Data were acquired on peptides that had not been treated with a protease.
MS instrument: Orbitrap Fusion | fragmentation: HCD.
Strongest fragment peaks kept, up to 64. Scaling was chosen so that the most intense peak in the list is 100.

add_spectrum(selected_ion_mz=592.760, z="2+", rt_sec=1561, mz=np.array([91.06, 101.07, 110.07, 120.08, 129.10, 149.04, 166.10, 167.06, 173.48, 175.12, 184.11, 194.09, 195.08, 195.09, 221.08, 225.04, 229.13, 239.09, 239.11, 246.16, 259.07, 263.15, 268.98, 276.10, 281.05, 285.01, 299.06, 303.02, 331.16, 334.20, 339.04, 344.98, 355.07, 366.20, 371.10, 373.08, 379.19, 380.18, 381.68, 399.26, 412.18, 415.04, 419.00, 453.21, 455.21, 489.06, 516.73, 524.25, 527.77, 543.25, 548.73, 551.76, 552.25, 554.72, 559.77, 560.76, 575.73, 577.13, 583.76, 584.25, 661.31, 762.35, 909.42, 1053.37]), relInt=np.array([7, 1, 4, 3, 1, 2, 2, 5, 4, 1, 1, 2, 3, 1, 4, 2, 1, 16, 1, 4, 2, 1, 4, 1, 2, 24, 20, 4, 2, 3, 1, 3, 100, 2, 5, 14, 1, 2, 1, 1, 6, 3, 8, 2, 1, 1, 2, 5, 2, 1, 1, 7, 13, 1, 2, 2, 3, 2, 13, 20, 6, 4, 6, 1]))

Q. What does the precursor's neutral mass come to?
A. Result 1183.505 Da; calc: (m/z − 1.00728) × 2.

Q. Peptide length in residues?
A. A total of 9 residues.

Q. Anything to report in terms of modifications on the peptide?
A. Yes, it carries oxidation on M2.

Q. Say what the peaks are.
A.
246.16 y2 +RA
524.25 y4 +YD
661.31 y5 +H
331.16 y5++
762.35 y6 +T
381.68 y6++
909.42 y7 +F
455.21 y7++
276.10 b2 +QM[+15.9949]
229.13 y2-NH3
259.07 b2-NH3
101.07 a1
560.76 parent-CH4SO++
583.76 parent-H2O++
584.25 parent-NH3++
110.07 Imm-H
120.08 Imm-F

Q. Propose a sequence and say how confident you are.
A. QM[+15.9949]FTHYDRA 99%